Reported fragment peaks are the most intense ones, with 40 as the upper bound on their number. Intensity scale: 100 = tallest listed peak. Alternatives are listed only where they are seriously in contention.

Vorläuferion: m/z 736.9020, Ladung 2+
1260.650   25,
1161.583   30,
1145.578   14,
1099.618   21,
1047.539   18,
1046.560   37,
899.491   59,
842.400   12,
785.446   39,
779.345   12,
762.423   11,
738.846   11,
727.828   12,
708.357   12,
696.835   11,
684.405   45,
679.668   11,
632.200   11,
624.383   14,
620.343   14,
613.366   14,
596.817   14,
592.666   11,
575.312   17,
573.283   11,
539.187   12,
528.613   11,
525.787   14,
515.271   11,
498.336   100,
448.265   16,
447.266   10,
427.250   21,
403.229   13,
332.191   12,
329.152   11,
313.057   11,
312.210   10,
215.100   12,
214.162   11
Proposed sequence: VIVDFNTADPLIR - very strong, 99%
PTMs: none
Elemental formula: C67H109N17O20
Precursor error: -9.5 ppm
Explained intensity: 52%
Bond coverage: 8 of 12
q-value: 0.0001
From protein: Tensin 3 (TNS3, A0A3Q1MGZ2)
Protein's organism: Bos taurus
Neutral mass: 1471.789 Da
Order not fixed by the main ion series: V1-I2, P10-R13
Labelled peaks:
498.336,y4
613.366,y5
684.405,y6
785.446,y7
899.491,y8
1046.560,y9
1161.583,y10
1260.650,y11
427.250,b4
515.271,y9-17^2+
215.100,int(VD)

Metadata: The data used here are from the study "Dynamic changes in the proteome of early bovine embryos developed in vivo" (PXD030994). organism=Bos taurus. Sample conditions: strain: Holstein (donor dams); material: pooled embryos; setting: developed in vivo; time: blastocyst. Protease: trypsin. Data acquired on timsTOF Pro.